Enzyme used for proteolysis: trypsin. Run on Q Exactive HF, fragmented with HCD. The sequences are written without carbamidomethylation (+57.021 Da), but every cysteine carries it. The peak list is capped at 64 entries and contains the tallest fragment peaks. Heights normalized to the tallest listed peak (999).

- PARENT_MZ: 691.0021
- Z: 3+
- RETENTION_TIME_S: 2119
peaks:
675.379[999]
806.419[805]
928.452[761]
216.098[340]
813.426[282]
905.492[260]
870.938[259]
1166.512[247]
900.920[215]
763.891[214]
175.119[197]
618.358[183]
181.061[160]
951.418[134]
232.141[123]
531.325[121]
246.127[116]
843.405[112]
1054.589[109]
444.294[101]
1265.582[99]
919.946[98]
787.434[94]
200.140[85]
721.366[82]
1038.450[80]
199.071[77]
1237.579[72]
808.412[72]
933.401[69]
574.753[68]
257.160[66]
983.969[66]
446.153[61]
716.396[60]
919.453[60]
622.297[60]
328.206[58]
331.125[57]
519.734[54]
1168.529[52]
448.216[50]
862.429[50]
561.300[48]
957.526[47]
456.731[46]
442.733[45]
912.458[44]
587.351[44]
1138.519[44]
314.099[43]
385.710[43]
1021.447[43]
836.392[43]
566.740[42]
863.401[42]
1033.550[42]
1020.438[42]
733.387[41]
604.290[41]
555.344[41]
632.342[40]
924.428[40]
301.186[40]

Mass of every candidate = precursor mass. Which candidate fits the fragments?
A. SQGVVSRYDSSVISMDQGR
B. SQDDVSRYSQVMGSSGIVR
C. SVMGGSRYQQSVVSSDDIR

Choice B, SQDDVSRYSQVMGSSGIVR.

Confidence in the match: near certain
What each peak is: 175.12 [y1] | 199.07 [b2-NH3] | 216.10 [b2] | 257.16 [y2-NH3] | 314.10 [b3-NH3] | 331.13 [b3] | 444.29 [y4] | 446.15 [b4] | 519.73 [b9++] | 531.33 [y5] | 574.75 [b10-H2O++] | 618.36 [y6] | 675.38 [y7] | 763.89 [y14++] | 806.42 [y8] | 813.43 [y15++] | 862.43 [y16-NH3++] | 870.94 [y16++] | 905.49 [y9] | 919.45 [y17-H2O++] | 919.95 [y17-NH3++] | 928.45 [y17++] | 933.40 [b8-H2O] | 951.42 [b8] | 983.97 [y18-NH3++] | 1020.44 [b9-H2O] | 1021.45 [b9-H2O 13C] | 1033.55 [y10] | 1038.45 [b9] | 1138.52 [a10] | 1166.51 [b10] | 1237.58 [a11] | 1265.58 [b11]